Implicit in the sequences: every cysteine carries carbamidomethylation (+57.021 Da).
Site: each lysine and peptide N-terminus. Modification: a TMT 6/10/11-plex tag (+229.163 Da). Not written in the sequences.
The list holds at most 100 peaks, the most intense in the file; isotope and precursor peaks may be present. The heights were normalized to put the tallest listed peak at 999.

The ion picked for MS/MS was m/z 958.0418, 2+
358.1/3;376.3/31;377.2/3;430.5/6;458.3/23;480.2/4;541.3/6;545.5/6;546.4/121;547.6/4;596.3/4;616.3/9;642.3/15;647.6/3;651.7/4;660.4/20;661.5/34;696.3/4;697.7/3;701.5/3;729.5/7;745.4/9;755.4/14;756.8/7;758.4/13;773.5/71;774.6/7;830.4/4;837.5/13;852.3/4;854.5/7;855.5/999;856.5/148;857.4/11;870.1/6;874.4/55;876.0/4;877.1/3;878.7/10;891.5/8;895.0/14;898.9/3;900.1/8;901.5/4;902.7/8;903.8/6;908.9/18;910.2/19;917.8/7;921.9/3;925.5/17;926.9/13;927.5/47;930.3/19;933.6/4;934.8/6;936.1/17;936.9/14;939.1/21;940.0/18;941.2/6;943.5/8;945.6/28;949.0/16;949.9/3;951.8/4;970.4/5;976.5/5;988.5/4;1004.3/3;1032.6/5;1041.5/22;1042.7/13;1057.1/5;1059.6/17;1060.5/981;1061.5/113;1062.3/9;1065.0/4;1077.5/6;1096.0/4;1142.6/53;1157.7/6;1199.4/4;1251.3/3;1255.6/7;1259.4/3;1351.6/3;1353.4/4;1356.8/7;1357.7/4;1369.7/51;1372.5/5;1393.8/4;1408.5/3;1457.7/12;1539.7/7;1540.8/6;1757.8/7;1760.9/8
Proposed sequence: EVTTLTADPPDGIK
Confidence: 99%
Other candidates: none
Modified residues: only the fixed ones
Molecular formula: C79[13C]8H145N17[15N]2O28
Matched intensity: 77%
Backbone bonds with an ion: 8 of 13
Observed mass: 1914.069 Da
Order not fixed by the main ion series: E1-V2, T3-L5, G12-I13
Annotation: 855.5: y6+ | 1060.5: b8+ | 546.4: y3+ | 1061.5: b8+ isotope | 773.5: b5+ | 874.4: b6+ | 1142.6: y9+ | 1369.7: b11+ | 927.5: b7-H2O+ | 661.5: y4+ | 376.3: y1+ | 945.6: b7+ | 458.3: b2+ | 1041.5: y8+ | 1042.7: y8+ isotope | 774.6: b5+ isotope | 377.2: y1+ isotope

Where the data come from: The sample derives from Homo sapiens. Recorded for this sample: fraction: 18. The digesting enzyme was trypsin. Instrument: Orbitrap Fusion Lumos (fragmentation by CID). Expect fragment mass errors of up to 0.5 m/z.